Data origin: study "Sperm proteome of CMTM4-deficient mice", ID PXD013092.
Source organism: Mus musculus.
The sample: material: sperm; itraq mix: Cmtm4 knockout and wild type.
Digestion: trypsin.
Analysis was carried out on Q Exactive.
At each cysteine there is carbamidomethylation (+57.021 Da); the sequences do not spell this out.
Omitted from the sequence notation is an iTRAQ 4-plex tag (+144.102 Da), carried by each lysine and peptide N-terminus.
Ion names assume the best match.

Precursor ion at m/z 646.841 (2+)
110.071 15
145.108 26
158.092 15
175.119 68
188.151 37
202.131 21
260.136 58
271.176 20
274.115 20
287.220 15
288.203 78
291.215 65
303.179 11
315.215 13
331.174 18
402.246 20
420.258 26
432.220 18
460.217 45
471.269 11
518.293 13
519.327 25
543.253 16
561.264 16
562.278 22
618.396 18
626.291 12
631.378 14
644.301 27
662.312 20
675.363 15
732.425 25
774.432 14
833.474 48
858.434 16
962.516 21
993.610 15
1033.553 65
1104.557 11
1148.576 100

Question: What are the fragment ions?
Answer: 145.108 -> whole tag | 158.092 -> y1-NH3 | 175.119 -> y1 | 260.136 -> b1 | 271.176 -> y2-NH3 | 288.203 -> y2 | 303.179 -> a2 | 331.174 -> b2 | 432.220 -> a3 | 460.217 -> b3 | 518.293 -> y4 | 543.253 -> b4-H2O | 561.264 -> b4 | 631.378 -> y5 | 644.301 -> b5-H2O | 662.312 -> b5 | 732.425 -> y6 | 833.474 -> y7 | 858.434 -> b7-H2O | 962.516 -> y8 | 1033.553 -> y9

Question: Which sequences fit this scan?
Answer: {"DAETTLTELR": "very strong"}